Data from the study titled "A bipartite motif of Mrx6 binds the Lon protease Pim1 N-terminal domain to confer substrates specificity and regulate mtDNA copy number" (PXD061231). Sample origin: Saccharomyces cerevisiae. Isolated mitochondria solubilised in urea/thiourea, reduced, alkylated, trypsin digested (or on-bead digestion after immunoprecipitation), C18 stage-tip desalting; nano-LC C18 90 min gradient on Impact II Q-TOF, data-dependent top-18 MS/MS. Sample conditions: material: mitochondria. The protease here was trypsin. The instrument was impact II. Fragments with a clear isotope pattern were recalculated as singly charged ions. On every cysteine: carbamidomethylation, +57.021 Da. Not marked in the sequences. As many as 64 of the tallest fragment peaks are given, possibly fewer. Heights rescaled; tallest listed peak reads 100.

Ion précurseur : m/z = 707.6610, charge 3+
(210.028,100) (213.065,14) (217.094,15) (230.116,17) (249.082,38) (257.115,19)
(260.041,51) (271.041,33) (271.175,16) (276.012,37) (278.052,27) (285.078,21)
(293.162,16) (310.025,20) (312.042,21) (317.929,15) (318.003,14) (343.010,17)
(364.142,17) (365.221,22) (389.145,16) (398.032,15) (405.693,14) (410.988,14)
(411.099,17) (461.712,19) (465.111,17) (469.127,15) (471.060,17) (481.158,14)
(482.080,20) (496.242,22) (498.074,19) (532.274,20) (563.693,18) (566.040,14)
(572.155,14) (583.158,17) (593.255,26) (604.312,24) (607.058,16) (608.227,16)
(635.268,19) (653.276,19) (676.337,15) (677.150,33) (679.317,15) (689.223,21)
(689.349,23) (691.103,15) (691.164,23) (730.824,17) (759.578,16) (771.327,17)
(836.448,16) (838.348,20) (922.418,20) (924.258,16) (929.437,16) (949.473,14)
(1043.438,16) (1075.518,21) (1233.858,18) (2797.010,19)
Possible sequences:
1) NNINSNNWLENFEELDR [60%]
Fragment assignments:
(210.028,100) [?] (213.065,14) [?] (217.094,15) [?] (230.116,17) [?] (249.082,38) [?] (257.115,19) [?]
(260.041,51) [?] (271.041,33) [?] (271.175,16) [?] (276.012,37) [?] (278.052,27) [?] (285.078,21) [?]
(293.162,16) [?] (310.025,20) [?] (312.042,21) [?] (317.929,15) [?] (318.003,14) [?] (343.010,17) [?]
(364.142,17) [?] (365.221,22) [?] (389.145,16) [?] (398.032,15) [?] (405.693,14) [?] (410.988,14) [?]
(411.099,17) [?] (461.712,19) [y_7++] (465.111,17) [?] (469.127,15) [?] (471.060,17) [?] (481.158,14) [?]
(482.080,20) [?] (496.242,22) [?] (498.074,19) [?] (532.274,20) [y_4] (563.693,18) [?] (566.040,14) [?]
(572.155,14) [?] (583.158,17) [?] (593.255,26) [?] (604.312,24) [?] (607.058,16) [?] (608.227,16) [?]
(635.268,19) [?] (653.276,19) [?] (676.337,15) [?] (677.150,33) [?] (679.317,15) [?] (689.223,21) [?]
(689.349,23) [?] (691.103,15) [?] (691.164,23) [?] (730.824,17) [?] (759.578,16) [?] (771.327,17) [b_7]
(836.448,16) [?] (838.348,20) [?] (922.418,20) [y_7] (924.258,16) [?] (929.437,16) [?] (949.473,14) [?]
(1043.438,16) [?] (1075.518,21) [?] (1233.858,18) [?] (2797.010,19) [?]